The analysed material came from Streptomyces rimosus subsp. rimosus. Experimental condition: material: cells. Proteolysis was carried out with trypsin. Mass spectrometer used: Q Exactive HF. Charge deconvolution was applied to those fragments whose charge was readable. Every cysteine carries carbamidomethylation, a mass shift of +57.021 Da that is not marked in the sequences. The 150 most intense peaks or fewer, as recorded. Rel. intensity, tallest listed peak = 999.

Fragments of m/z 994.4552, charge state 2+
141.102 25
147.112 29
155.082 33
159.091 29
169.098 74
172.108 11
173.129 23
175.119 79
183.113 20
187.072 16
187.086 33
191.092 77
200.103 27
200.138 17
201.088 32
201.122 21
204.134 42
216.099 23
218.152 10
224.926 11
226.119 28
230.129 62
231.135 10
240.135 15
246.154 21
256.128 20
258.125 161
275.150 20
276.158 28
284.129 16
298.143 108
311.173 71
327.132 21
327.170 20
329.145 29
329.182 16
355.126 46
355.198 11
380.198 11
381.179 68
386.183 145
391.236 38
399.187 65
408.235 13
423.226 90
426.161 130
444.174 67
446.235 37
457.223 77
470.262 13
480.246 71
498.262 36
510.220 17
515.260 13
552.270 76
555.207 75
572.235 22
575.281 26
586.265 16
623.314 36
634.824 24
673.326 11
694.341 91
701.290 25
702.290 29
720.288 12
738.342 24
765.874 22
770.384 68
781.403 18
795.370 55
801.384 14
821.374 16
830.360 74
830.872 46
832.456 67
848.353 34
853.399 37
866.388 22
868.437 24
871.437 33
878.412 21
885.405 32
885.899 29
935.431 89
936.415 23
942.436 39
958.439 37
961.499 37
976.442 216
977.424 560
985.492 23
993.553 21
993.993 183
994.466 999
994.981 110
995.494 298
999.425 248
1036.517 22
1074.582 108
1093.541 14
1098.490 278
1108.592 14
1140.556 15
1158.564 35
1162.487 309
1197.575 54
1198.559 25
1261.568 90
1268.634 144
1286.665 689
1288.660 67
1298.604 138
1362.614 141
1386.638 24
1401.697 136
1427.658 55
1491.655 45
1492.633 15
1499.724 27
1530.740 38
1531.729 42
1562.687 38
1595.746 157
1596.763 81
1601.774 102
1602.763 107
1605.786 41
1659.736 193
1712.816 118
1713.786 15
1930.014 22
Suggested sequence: LSQPAETVYGM[Oxidation]GYEEAAR - 99%
Mods: oxidation on M11; Chemical formula: C85H130N22O31S; Backbone bonds with an ion: 14 of 17; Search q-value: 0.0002; Measured neutral mass: 1986.896 Da
Peak assignments:
a2 173.129
y1 175.119
b2-H2O 183.113
b2 201.122
y2 246.154
int. PAE 298.143
b3-H2O 311.173
b3 329.182
int. PAET 399.187
y4 446.235
b5-NH3 480.246
y5 575.281
y6 738.342
y7 795.370
y15-H2O++ 821.374
y15++ 830.360
y16-H2O++ 885.405
y9-CH4SO 935.431
p++ 994.466
y9 999.425
y10-CH4SO 1098.490
y10 1162.487
y11 1261.568
y12-CH4SO 1298.604
y12 1362.614
y13 1491.655
y14 1562.687
y15-CH4SO 1595.746
y15-CH4SO iso1 1596.763
y15 1659.736